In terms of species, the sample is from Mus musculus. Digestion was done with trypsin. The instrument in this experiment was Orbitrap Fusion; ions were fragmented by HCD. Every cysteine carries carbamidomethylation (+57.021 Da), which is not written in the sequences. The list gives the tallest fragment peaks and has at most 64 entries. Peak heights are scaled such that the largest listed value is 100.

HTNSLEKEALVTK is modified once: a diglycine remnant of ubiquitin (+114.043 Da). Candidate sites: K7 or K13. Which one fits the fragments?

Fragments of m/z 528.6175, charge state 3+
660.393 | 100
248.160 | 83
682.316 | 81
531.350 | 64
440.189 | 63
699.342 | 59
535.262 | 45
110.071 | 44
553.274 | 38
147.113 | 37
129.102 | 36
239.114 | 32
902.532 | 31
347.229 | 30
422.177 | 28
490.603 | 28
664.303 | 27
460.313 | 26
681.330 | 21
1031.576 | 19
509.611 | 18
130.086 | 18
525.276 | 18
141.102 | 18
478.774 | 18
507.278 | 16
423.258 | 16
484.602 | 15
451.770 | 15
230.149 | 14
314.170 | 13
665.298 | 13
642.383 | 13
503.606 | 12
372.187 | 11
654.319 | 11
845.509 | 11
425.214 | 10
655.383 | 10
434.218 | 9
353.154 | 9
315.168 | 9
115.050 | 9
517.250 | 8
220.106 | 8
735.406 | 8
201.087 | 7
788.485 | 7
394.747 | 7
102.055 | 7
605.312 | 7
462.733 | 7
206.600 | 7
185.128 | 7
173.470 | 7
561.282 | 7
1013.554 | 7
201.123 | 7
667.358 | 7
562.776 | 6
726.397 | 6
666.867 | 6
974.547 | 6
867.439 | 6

K7, not K13, is consistent with y2 at 248.160, y5 at 531.350 and y6 at 660.393. The modification is placed on K7, which gives HTNSLEK[GG]EALVTK.

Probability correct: 99%
Assignments:
m/z 102.055: immonium E
m/z 110.071: immonium H
m/z 129.102: y1-H2O
m/z 130.086: y1-NH3
m/z 147.113: y1
m/z 185.128: internal AL
m/z 201.087: internal EA
m/z 201.123: internal SL
m/z 230.149: y2-H2O
m/z 239.114: b2
m/z 248.160: y2
m/z 314.170: internal EAL
m/z 315.168: internal NSL
m/z 347.229: y3
m/z 353.154: b3
m/z 372.187: internal EK[GG]
m/z 422.177: b4-H2O
m/z 440.189: b4
m/z 451.770: y7^2
m/z 460.313: y4
m/z 462.733: b7^2
m/z 525.276: a5
m/z 531.350: y5
m/z 535.262: b5-H2O
m/z 553.274: b5
m/z 562.776: b9^2
m/z 642.383: y6-H2O
m/z 654.319: a6
m/z 660.393: y6
m/z 664.303: b6-H2O
m/z 682.316: b6
m/z 902.532: y7
m/z 1013.554: y8-H2O
m/z 1031.576: y8